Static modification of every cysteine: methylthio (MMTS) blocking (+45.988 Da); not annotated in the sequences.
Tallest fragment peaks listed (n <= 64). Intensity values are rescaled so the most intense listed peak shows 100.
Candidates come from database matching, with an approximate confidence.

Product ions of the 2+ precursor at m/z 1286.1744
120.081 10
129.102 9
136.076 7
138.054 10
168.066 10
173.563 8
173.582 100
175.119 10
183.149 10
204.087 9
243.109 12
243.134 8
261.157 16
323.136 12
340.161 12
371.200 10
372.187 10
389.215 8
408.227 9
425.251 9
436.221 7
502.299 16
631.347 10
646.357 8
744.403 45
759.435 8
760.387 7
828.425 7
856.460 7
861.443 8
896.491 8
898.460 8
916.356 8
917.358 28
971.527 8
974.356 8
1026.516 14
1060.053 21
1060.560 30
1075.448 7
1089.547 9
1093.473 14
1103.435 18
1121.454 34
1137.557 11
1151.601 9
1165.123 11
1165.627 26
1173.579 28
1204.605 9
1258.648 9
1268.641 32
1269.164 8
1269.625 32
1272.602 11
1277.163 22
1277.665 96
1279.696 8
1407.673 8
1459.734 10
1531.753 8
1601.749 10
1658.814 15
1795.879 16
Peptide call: QNPLPILHGAAALADDLTEELQNK (confident, 99%)
Chemical formula: C112H183N31O38
Calculated monoisotopic mass: 2570.3340 Da
Precursor mass error: +0.1 ppm
Intensity explained: 45%
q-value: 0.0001
Protein match: MAGUK p55 subfamily member 7 (Mpp7, Q8BVD5)
Position in protein: 63-86
Labelled peaks: 1277.665 parent-NH3++, 1060.560 y20++ 13C, 1165.627 b12-H2O, 1277.163 parent-H2O++, 1060.053 y20++, 261.157 y2, 1795.879 y17, 502.299 y4, 1658.814 y16, 1026.516 b20-H2O++, 340.161 b3, 243.109 b2, 323.136 b3-NH3, 1165.123 y22++, 631.347 y5, 372.187 y3-NH3, 1459.734 y13, 1089.547 y9, 129.102 y1-H2O, 1204.605 b23-NH3++, 389.215 y3, 646.357 b6-NH3, 1279.696 b13-NH3, 896.491 b8-NH3, 861.443 y7, 759.435 b7-NH3, 898.460 y17++, 243.134 EL internal, 436.221 b4-NH3, 760.387 y6

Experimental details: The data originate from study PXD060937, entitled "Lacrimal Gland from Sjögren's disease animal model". The analysed material came from Mus musculus. Conditions of this sample: material: lacrimal gland; strain: BALB/c; health: healthy control; time: 38 weeks of age; extract: urea lysate, S-Trap tryptic digest. Cleaved with trypsin. How were the spectra acquired? On Orbitrap Fusion ETD, using HCD.